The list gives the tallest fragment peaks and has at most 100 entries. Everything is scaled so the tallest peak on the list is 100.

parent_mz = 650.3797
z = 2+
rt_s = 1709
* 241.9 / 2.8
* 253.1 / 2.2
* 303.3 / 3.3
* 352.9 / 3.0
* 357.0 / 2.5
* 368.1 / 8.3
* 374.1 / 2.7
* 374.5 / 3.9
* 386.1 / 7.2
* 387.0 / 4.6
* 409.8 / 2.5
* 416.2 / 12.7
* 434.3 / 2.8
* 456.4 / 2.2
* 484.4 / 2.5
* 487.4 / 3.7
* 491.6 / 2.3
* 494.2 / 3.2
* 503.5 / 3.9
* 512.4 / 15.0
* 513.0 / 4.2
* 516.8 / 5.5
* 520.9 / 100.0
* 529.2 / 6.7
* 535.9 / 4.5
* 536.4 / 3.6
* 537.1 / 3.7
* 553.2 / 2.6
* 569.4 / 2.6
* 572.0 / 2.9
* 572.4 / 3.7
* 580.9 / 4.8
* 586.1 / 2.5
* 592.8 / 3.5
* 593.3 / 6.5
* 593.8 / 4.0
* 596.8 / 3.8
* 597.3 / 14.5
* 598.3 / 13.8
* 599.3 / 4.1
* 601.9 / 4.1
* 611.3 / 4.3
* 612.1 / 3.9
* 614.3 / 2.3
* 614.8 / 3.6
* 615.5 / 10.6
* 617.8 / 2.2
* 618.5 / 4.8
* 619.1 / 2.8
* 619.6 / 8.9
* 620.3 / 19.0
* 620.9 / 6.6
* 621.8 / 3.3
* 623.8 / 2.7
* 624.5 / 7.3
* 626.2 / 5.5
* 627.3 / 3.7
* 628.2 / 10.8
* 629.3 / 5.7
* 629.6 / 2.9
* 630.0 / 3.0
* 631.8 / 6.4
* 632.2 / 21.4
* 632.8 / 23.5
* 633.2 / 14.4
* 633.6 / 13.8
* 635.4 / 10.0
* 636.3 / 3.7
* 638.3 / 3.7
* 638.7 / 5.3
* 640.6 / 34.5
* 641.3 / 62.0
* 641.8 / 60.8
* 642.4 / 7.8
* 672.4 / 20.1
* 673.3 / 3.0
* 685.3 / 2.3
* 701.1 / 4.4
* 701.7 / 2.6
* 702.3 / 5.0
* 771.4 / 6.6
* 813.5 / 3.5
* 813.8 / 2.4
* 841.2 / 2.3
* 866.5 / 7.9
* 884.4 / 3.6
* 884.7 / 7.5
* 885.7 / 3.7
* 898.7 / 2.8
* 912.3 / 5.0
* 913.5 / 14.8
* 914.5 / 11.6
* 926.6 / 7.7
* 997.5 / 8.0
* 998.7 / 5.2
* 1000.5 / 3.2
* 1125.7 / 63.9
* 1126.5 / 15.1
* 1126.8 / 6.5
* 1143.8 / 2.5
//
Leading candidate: SGDRLVGQIAKR (confidence 99%)
Mods: none | Calculated monoisotopic mass: 1298.7419 Da | Matched intensity: 41% | Backbone bonds with an ion: 9 of 11 | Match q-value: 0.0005 | Precursor neutral mass: 1298.745 Da | Residues whose order the peaks leave open: S1-D3
Peak identities:
303.3 y2+
374.1 y3+
416.2 b4+
487.4 y4+
512.4 b5-NH3+
520.9 y9++
529.2 b5+
597.3 y5-H2O+
611.3 b6-NH3+
615.5 y5+
628.2 b6+
629.3 b6+ iso1
641.3 p-H2O++
672.4 y6+
673.3 y6+ iso1
685.3 b7+
813.5 b8+
926.6 b9+
997.5 b10+
998.7 b10+ iso1
1125.7 b11+

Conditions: The sample was prepared from Arabidopsis thaliana. Sample conditions: strain: Col-0; material: seedlings; time: 12 days growth; extract: Strep-Tactin affinity purification of TST-AGO1 complexes. Enzyme: trypsin. Fragmentation was carried out by CID, with Orbitrap Fusion as the instrument. Low-resolution MS/MS; allow 0.5 m/z on fragment masses.